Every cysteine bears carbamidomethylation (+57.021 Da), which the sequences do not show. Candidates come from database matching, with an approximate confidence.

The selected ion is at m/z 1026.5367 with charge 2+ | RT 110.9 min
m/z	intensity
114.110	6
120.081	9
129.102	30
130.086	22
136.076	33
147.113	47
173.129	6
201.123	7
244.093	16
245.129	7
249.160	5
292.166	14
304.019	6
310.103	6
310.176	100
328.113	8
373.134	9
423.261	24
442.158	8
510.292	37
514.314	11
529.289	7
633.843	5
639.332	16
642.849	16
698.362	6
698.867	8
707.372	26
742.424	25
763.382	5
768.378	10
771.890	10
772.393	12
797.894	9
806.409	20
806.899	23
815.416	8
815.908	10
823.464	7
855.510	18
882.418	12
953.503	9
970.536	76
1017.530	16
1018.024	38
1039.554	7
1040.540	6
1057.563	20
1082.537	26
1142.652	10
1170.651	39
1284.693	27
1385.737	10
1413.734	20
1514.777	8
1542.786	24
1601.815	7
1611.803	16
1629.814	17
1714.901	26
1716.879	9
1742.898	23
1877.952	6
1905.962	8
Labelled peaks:
310.176 → y2
970.536 → b8
147.113 → y1
1170.651 → b10
1018.024 → prec-NH3²⁺
510.292 → y4
136.076 → imm(Y)
129.102 → y1-H2O
1284.693 → b11
707.372 → b12²⁺
1082.537 → y9
1714.901 → a15
742.424 → b6
1542.786 → b13
423.261 → y3
806.899 → b14-NH3²⁺
1742.898 → b15
130.086 → y1-NH3
1413.734 → b12
1057.563 → b9
806.409 → b14-H2O²⁺
855.510 → b7
1629.814 → b14
642.849 → b11²⁺
1611.803 → b14-H2O
1017.530 → prec-H2O²⁺
639.332 → y5
244.093 → int(NE)
292.166 → y2-H2O
882.418 → y7
772.393 → b13²⁺ iso1
514.314 → b4
1142.652 → a10
771.890 → b13²⁺
768.378 → y6
1385.737 → a12
120.081 → imm(F)
373.134 → int(NEE)
953.503 → b8-NH3
815.416 → b14²⁺
1905.962 → b16
698.867 → b12-H2O²⁺ iso1
1514.777 → a13
529.289 → b9²⁺
1601.815 → a14
201.123 → int(SL)
245.129 → b2
1039.554 → b9-H2O
1040.540 → b9-NH3
698.362 → b12-H2O²⁺
173.129 → int(SL-CO)
763.382 → b13-NH3²⁺
633.843 → b11-H2O²⁺
ID: FPLRVELDSLNEESLYK
Conf.: 99%
Modified residues: none; Molecular formula: C93H146N22O30; Theoretical neutral mass: 2051.0575 Da; Precursor error: +0.6 ppm; Bond coverage: 13 of 16; Source protein: ATP-dependent protease ATP-binding subunit (hslU, A0AAI8QFP7); Protein positions: 325-341; Taxon: Helicobacter cinaedi; Observed mass: 2051.059 Da; Residues whose order the peaks leave open: F1-P2, L3-R4, V5-E6

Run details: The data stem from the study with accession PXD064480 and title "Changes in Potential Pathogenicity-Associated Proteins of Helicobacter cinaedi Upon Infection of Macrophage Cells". Organism of origin: Helicobacter cinaedi CCUG 18818 = ATCC BAA-847. Recorded for this sample: strain: ATCC BAA-847. Peptides were produced with trypsin as the protease. The mass spectrometer used for acquisition was Q Exactive HF.